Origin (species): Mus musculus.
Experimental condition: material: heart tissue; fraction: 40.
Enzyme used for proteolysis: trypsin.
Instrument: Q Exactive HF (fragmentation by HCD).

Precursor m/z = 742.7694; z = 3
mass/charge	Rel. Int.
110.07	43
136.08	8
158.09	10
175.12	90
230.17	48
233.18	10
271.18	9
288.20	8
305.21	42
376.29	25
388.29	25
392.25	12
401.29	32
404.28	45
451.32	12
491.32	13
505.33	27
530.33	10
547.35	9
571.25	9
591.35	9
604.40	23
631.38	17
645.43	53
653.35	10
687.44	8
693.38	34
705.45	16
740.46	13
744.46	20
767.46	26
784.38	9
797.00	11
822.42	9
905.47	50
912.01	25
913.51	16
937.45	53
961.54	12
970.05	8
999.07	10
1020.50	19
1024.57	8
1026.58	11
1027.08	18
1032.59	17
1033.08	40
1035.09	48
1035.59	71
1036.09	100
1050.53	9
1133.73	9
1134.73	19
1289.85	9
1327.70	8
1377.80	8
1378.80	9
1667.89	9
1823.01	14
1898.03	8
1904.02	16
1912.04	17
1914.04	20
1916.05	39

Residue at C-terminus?
Arginine, i.e. R.

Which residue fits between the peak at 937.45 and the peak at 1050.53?
Spacing 113.08 -> leucine or isoleucine (L/I), residue mass 113.08.

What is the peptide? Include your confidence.
1. (+304.21)-VSSDEDLK(+304.21)LTELLR 99%

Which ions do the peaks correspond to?
* 158.09 = y1-NH3
* 175.12 = y1
* 271.18 = y2-NH3
* 288.20 = y2
* 305.21 = cleaved tag
* 376.29 = a1
* 401.29 = y3
* 404.28 = b1
* 491.32 = b2
* 530.33 = y4
* 631.38 = y5
* 645.43 = y8^2
* 693.38 = b4
* 744.46 = y6
* 767.46 = y10^2
* 822.42 = b5
* 912.01 = y13^2
* 913.51 = b11^2
* 937.45 = b6
* 961.54 = b12-NH3^2
* 970.05 = b12^2
* 1050.53 = b7
* 1289.85 = y8
* 1823.01 = y13

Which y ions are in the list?
y1, y2, y3, y4, y5, y6, y8, y10 and y13.

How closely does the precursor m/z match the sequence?
The deviation from the calculated m/z of 742.7661 is +4.5 ppm.

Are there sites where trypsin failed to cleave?
After K8; 1 in total.